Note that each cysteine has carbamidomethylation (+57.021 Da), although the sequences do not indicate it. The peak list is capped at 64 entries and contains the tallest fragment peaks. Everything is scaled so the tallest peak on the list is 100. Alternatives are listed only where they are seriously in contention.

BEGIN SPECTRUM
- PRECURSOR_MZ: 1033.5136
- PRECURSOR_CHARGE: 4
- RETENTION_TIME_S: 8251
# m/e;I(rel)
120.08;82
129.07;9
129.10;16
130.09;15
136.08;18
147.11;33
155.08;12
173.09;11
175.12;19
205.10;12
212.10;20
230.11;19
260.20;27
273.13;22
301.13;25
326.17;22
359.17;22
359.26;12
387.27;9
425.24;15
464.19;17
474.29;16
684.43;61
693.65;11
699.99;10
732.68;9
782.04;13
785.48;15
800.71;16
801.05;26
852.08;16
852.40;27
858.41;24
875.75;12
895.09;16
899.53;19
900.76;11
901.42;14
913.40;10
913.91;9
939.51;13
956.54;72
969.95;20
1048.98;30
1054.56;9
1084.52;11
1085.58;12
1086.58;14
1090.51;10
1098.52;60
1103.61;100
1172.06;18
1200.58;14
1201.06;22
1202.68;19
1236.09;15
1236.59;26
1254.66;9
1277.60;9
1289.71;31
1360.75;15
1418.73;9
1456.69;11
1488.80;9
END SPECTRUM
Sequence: NWYQGDNHNKPM(+15.99)NPLITGVFGATAGAASVFGNTPLDVIK (0.99)
Modifications: oxidation on M12
Chemical formula: C185H280N50O56S
Mass error: -1.6 ppm
Matched intensity: 79%
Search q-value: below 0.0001
Protein: Tricarboxylate transport protein, mitochondrial (Slc25a1, Q8JZU2)
Neutral mass: 4130.025 Da
Fragment assignments: 120.08 = Imm-F, 129.07 = int. GA, 129.10 = y1-H2O+, 130.09 = y1-NH3+, 136.08 = Imm-Y, 147.11 = y1+, 155.08 = int. AT-H2O, 173.09 = int. AT, 205.10 = int. FG, 212.10 = int. NP, 230.11 = int. GAT, 260.20 = y2+, 273.13 = a2+, 301.13 = b2+, 326.17 = int. PLD, 359.26 = y3+, 425.24 = int. PLDV, 464.19 = b3+, 474.29 = y4+, 684.43 = y6+, 732.68 = b19+++, 785.48 = y7+, 800.71 = b21+++, 801.05 = b21+++ iso1, 899.53 = y8+, 900.76 = b25+++, 913.40 = b15++, 939.51 = y9-NH3+, 956.54 = y9+, 969.95 = b16++, 1048.98 = b18++, 1085.58 = y10-H2O+, 1086.58 = y10-NH3+, 1098.52 = b19++, 1103.61 = y10+, 1172.06 = b20++, 1200.58 = b21++, 1202.68 = y11+, 1236.09 = b22++, 1236.59 = b22++ iso1, 1277.60 = b23-H2O++, 1289.71 = y12+, 1360.75 = y13+, 1456.69 = b28-NH3++, 1488.80 = y15+

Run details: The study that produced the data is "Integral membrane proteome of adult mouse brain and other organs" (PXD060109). The biological material was derived from Mus musculus. Sample conditions: genotype: wild type; material: lung; extract: integral membrane fraction (carbonate-extracted); time: adult. Digestion was done with trypsin.